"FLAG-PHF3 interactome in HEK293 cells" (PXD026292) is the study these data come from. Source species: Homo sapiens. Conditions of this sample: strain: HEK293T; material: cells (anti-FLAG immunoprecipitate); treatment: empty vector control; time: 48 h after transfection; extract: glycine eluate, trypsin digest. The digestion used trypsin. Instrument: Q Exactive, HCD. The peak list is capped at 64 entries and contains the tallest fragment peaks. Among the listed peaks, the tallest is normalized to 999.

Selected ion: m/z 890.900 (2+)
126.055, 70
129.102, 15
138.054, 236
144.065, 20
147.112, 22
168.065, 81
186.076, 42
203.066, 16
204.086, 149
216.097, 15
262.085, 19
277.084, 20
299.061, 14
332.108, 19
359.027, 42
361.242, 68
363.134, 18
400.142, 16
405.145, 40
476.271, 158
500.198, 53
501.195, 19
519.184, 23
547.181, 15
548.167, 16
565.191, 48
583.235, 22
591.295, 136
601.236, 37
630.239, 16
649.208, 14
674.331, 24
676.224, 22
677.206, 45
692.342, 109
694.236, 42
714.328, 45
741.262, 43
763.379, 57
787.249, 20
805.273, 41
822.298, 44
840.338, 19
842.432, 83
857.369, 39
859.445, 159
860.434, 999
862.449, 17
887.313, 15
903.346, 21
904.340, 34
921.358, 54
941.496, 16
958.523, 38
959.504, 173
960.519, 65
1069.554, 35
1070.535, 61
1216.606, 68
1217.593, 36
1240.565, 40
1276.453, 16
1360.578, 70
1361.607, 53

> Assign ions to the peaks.
y(1) +K at 147.112, y(3) +TI at 361.242, y(4) +D at 476.271, y(5) +N(deam) at 591.295, y(6) +T at 692.342, y(7) +A at 763.379, y(8) +P at 860.434, y(9) +V at 959.504, y(11) +EQ at 1216.606, b(2) +SD at 203.066, b(5) +TNM(ox) at 565.191, b(6) +E at 694.236, b(7) +Q at 822.298, b(8) +V at 921.358, y(1)-H2O at 129.102, y(6)-H2O at 674.331, y(8)-H2O at 842.432, y(9)-H2O at 941.496, y(10)-H2O at 1069.554, y(10)-NH3 at 1070.535, b(4)-H2O at 400.142, b(5)-CH4SO at 501.195, b(5)-H2O at 547.181, b(5)-NH3 at 548.167, b(6)-CH4SO at 630.239, b(6)-H2O at 676.224, b(6)-NH3 at 677.206, b(7)-NH3 at 805.273, b(8)-H2O at 903.346, b(8)-NH3 at 904.340, internal TN at 216.097, internal NM(ox) at 262.085, internal M(ox)E at 277.084, internal TN(deam)D at 332.108, internal TNM(ox) at 363.134, internal M(ox)EQ at 405.145, internal PATN(deam)D at 500.198, internal NM(ox)EQ at 519.184

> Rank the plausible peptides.
SDTNM(ox)EQVPATN(deam)DTIK
Certainty: 0.99

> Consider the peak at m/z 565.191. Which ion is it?
Assignment for m/z 565.191: b(5), i.e. the first 5 residues (SDTNM), charge 1+.